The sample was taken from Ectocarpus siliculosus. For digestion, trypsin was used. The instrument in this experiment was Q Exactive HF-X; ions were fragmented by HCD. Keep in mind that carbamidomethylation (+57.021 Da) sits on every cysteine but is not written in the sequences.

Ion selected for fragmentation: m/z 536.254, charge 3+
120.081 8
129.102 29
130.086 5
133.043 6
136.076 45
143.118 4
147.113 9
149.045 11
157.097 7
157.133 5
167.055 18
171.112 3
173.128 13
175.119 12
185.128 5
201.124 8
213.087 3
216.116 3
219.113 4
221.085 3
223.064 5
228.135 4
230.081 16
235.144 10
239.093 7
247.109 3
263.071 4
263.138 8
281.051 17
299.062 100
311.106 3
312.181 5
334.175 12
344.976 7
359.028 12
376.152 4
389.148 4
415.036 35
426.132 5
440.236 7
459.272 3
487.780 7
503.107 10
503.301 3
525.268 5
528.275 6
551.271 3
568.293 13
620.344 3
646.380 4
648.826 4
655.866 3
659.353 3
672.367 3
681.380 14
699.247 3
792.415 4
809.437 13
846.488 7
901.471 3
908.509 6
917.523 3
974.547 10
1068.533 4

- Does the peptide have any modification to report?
  Yes, this peptide has oxidation on M2.

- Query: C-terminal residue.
  The residue is arginine (R).

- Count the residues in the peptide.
  Peptide length = 12 residues.

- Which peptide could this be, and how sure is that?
  YM(+15.99)DLCVQLQQHR
Chance of being right: 99%
Close rivals: nothing close

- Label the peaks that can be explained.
  175.12: y1
312.18: y2
440.24: y3
568.29: y4
681.38: y5
809.44: y6
908.51: y7
1068.53: y8
648.83: y10^2
311.11: b2
426.13: b3
699.25: b5
551.27: y4-NH3
792.42: y6-NH3
247.11: b2-CH4SO
376.15: int(M(+15.99)DL)
389.15: int(DLC)
133.04: imm C(cam)
136.08: imm Y

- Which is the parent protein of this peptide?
  Eukaryotic translation initiation factor 3 subunit A (EIF3a, D7FZL6), residues 57 to 68.

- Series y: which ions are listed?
  y1, y2, y3, y4, y5, y6, y7, y8 and y10.

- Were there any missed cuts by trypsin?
  None were missed.

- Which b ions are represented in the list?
  b2, b3 and b5.